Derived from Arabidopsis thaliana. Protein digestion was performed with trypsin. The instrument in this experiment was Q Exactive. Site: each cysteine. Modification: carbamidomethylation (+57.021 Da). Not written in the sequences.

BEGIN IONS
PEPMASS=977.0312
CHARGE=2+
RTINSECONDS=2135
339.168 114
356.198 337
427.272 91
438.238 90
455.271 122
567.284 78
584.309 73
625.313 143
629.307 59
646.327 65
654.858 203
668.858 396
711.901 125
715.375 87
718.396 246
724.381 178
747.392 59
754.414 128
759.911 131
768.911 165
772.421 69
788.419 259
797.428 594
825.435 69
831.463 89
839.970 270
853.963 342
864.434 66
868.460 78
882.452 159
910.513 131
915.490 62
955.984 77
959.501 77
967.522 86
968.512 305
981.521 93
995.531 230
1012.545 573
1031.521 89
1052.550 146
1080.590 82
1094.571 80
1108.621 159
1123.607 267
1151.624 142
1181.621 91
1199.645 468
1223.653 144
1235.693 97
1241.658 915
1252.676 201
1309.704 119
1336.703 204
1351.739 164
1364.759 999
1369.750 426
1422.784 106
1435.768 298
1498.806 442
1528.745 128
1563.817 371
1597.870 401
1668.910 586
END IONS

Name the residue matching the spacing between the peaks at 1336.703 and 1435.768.
The residue mass of valine (V) is 99.068, which matches the gap of 99.065.

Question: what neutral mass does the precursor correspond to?
Applying (m/z − 1.00728) × 2 yields 1952.048 Da.

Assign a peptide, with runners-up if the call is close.
NGIAVEKPIYNHVTGLLD
Conf.: very strong, 99%

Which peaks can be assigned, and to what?
754.414 is y(7); 868.460 is y(8); 1031.521 is y(9); 1241.658 is y(11); 1369.750 is y(12); 1498.806 is y(13); 1597.870 is y(14); 1668.910 is y(15); 356.198 is b(4); 455.271 is b(5); 584.309 is b(6); 1199.645 is b(11); 1336.703 is b(12); 668.858 is b(12)^2; 1435.768 is b(13); 718.396 is b(13)^2; 768.911 is b(14)^2; 797.428 is b(15)^2; 853.963 is b(16)^2; 910.513 is b(17)^2; 1223.653 is y(11)-H2O; 1351.739 is y(12)-H2O; 339.168 is b(4)-NH3; 438.238 is b(5)-NH3; 567.284 is b(6)-NH3; 759.911 is b(14)-H2O^2; 788.419 is b(15)-H2O^2; 427.272 is a(5); 968.512 is p-NH3^2; 625.313 is internal PIYNH; 724.381 is internal PIYNHV

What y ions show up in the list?
y7, y8, y9, y11, y12, y13, y14 and y15.